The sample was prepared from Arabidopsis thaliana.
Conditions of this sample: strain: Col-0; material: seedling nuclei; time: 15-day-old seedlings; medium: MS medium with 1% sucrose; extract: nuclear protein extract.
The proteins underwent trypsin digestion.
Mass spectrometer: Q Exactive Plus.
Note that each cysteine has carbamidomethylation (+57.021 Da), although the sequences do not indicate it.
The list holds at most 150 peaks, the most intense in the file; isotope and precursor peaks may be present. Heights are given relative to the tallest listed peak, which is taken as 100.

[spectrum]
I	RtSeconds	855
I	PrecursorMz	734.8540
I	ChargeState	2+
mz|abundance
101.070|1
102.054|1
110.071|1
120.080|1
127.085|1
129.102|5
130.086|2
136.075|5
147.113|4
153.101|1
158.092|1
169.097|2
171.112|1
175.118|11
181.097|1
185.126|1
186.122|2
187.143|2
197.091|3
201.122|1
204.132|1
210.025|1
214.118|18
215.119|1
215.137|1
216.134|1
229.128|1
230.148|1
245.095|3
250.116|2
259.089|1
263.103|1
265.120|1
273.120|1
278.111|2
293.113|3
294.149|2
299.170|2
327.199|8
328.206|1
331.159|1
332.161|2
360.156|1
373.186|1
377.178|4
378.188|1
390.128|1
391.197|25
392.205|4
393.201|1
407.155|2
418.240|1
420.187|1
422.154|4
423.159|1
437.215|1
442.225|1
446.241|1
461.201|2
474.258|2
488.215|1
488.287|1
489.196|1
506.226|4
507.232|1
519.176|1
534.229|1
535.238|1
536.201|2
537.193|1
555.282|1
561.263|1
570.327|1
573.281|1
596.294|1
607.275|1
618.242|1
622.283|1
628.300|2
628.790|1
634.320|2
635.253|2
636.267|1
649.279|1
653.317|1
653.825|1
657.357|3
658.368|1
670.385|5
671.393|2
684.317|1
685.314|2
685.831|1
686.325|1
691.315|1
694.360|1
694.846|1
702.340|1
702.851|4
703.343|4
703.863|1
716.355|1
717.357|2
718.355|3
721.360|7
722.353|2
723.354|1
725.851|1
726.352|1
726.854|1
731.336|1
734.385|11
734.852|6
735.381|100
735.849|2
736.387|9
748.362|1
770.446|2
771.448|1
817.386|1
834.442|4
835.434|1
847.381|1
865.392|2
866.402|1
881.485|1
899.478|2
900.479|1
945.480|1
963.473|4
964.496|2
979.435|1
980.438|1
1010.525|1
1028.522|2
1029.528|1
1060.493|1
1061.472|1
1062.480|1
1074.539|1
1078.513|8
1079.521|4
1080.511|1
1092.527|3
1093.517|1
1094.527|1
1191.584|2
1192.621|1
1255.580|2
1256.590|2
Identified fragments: 102.054 [imm(E)], 129.102 [y1-H2O], 130.086 [y1-NH3], 136.075 [imm(Y)], 147.113 [y1], 186.122 [a2], 197.091 [b2-NH3], 201.122 [internal IS], 214.118 [b2], 215.119 [b2 M+1], 216.134 [internal SK], 230.148 [y2-CH4SO], 245.095 [internal PM(+15.99)], 265.120 [internal YE-CO], 293.113 [internal YE], 294.149 [y2], 360.156 [b3-NH3], 377.178 [b3], 391.197 [y3], 407.155 [internal NYE], 422.154 [internal YEE], 423.159 [internal YEE M+1], 488.215 [b4-H2O], 489.196 [b4-NH3], 506.226 [b4], 507.232 [b4 M+1], 535.238 [internal YEEI], 536.201 [internal NYEE], 570.327 [y5-CH4SO], 618.242 [b5-NH3], 628.300 [y10^2], 634.320 [y5], 653.317 [y11-CH4SO^2], 657.357 [y6-CH4SO], 685.314 [y11^2], 702.851 [p-CH4SO^2], 703.343 [y6-H2O], 721.360 [y6], 725.851 [p-H2O^2], 726.352 [p-NH3^2], 726.854 [p-NH3^2 M+1], 731.336 [b6-NH3], 734.852 [p^2], 748.362 [b6], 770.446 [y7-CH4SO], 771.448 [y7-CH4SO M+1], 817.386 [b7-H2O], 834.442 [y7], 945.480 [b8-H2O], 963.473 [b8], 1028.522 [y9-CH4SO], 1029.528 [y9-CH4SO M+1], 1060.493 [b9-H2O], 1061.472 [b9-NH3], 1062.480 [b9-NH3 M+1], 1078.513 [b9], 1079.521 [b9 M+1], 1092.527 [y9], 1255.580 [y10], 1256.590 [y10 M+1]
What it could be: {"VNYEEISKDPM(+15.99)K": 0.99}
Modifications: oxidation on M11
Molecular formula: C63H101N15O23S
Precursor mass error: +1.3 ppm
Matched intensity: 42%
Cleavages seen: 11 of 11
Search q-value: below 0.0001
Neutral mass: 1467.693 Da
Residues whose order the peaks leave open: none